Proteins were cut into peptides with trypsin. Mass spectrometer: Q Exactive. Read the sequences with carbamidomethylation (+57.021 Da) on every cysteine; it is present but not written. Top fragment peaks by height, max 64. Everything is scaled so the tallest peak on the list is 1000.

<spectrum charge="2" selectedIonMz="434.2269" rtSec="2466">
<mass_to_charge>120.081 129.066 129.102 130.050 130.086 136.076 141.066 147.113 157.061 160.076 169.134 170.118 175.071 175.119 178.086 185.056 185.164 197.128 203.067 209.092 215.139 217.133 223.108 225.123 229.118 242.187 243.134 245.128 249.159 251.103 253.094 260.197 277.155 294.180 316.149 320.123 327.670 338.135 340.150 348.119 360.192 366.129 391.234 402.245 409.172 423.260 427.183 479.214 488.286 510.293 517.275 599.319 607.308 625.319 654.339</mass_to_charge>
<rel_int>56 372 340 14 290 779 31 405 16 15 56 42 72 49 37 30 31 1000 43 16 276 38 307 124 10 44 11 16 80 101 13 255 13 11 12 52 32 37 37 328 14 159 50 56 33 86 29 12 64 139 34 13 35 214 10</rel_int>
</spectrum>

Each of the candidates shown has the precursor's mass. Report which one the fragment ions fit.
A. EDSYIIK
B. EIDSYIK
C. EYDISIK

Result: B, EIDSYIK. b and y ions that find a matching peak: 2 for A, 6 for B and 2 for C.

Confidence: almost certain
Assignments: imm. Y (136.076) | y1+ (147.113) | y1-H2O+ (129.102) | internal DSY-H2O (348.119) | internal SY-CO (223.108) | y1-NH3+ (130.086) | a2+ (215.139) | y2+ (260.197) | y5+ (625.319) | internal DSY (366.129) | y4+ (510.293) | b2-H2O+ (225.123) | internal SY (251.103) | y3+ (423.260) | internal YI-CO (249.159) | internal DS-CO (175.071) | y2-H2O+ (242.187) | internal DS (203.067) | b3-H2O+ (340.150) | y5-H2O+ (607.308) | internal DS-H2O (185.056) | b4-H2O+ (427.183) | internal YI (277.155) | internal IDS (316.149) | internal IDSY (479.214) | b2+ (243.134) | internal ID (229.118)